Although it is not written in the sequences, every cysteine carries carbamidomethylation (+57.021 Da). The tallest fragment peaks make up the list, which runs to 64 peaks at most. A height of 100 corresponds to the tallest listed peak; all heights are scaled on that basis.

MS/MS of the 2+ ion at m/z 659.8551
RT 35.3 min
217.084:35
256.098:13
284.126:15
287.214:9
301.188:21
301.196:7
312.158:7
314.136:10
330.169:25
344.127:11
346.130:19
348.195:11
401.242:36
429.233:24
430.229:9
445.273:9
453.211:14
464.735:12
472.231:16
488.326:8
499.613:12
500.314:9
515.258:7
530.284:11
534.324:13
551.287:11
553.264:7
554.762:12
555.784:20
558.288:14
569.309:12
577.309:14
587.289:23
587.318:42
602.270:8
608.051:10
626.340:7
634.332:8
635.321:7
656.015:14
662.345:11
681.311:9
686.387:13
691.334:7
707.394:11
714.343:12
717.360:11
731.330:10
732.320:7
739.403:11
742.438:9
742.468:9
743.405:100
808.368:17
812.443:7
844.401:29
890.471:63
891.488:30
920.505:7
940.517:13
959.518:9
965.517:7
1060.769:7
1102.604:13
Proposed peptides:
#1 SELVFGVGPAGTGK: almost certain
Modified residues: none
Molecular formula: C59H95N15O19
Cleavages seen: 7 of 13
Species: Brucella abortus
What each peak is: 743.405 is y9, 890.471 is y10, 587.318 is y7, 401.242 is a4, 217.084 is b2, 330.169 is b3, 429.233 is b4, 558.288 is b5-H2O, 686.387 is y8, 1102.604 is y12, 569.309 is y7-H2O, 530.284 is y6, 312.158 is b3-H2O

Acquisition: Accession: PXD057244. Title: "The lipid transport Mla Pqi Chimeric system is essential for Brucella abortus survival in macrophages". This sample is of Brucella abortus origin. Cleaved with trypsin. Data acquired on timsTOF Pro.